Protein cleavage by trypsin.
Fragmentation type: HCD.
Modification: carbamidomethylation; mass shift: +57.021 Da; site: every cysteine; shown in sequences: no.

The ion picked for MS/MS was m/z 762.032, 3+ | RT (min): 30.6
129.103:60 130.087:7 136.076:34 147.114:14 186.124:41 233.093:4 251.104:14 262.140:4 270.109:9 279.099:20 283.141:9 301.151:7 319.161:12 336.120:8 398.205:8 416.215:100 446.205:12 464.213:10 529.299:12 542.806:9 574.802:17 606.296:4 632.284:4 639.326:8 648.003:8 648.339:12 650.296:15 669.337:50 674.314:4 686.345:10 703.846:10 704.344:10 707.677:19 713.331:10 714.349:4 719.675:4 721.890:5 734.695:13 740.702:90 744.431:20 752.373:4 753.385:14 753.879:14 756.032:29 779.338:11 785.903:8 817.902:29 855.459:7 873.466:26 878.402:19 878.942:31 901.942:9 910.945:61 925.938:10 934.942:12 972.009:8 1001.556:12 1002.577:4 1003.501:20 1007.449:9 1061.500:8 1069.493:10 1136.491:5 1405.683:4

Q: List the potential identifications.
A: {"YDGKWEVEEM[Oxidation]KESKLPGDK": "near certain, 99%"}

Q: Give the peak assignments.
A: 416.215 -> y4, 740.702 -> precursor-CH4SO(3+), 910.945 -> y15(2+), 129.103 -> y1-H2O, 669.337 -> y17(3+), 186.124 -> internal GK, 136.076 -> immonium Y, 878.942 -> y15-CH4SO(2+), 756.032 -> precursor-H2O(3+), 817.902 -> y14(2+), 873.466 -> y8, 744.431 -> y7, 1003.501 -> y17(2+), 279.099 -> b2, 707.677 -> y18(3+), 878.402 -> b7, 574.802 -> y10(2+), 650.296 -> b5, 251.104 -> a2, 753.385 -> y13(2+), 147.114 -> y1, 934.942 -> b15(2+), 446.205 -> b4-H2O, 529.299 -> y5, 1001.556 -> y9, 319.161 -> y3, 779.338 -> b6, 464.213 -> b4, 925.938 -> b15-H2O(2+), 704.344 -> y12(2+) isotope, 703.846 -> y12(2+), 1069.493 -> b18(2+), 542.806 -> y10-CH4SO(2+), 270.109 -> internal PGD, 1007.449 -> b8, 901.942 -> y15-H2O(2+), 639.326 -> y11(2+), 785.903 -> y14-CH4SO(2+), 398.205 -> y4-H2O, 336.120 -> b3, 130.087 -> y1-NH3, 301.151 -> y3-H2O, 855.459 -> y8-H2O, 1136.491 -> b9, 262.140 -> y2, 632.284 -> b5-H2O